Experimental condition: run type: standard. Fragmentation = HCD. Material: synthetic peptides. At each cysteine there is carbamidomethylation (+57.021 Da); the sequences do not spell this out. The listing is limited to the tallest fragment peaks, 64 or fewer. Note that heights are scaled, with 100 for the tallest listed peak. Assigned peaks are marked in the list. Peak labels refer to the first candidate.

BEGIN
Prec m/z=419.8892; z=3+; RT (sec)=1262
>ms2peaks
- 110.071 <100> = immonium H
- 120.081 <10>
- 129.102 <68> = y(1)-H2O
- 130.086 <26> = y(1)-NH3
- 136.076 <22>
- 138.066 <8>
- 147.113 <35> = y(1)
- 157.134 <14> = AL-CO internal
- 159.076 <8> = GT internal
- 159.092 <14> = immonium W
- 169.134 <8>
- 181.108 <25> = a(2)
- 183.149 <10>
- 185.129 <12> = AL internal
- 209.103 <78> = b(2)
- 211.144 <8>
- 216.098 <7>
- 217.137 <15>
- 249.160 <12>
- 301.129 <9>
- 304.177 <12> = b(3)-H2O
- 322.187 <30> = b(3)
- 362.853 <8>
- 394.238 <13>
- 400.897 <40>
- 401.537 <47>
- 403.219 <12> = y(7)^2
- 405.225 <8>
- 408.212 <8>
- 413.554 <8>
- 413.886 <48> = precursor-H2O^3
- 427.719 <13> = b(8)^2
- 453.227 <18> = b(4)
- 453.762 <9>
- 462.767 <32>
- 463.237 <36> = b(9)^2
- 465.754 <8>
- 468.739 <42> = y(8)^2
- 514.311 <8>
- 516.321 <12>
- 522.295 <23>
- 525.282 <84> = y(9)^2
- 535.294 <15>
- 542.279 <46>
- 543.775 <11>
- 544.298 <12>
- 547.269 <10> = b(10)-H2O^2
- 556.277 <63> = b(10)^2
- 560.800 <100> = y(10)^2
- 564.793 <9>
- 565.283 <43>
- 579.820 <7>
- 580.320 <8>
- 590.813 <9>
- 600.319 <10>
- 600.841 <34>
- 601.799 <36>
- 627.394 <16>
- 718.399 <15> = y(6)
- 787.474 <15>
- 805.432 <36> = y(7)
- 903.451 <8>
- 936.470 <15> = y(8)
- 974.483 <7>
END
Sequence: HALMSGTRAWK, confident
Theoretical neutral mass: 1256.6448 Da
Share of listed intensity explained: 60%
Backbone bonds with an ion: 8 of 10
Observed mass: 1256.646 Da
Order not fixed by the main ion series: G6-R8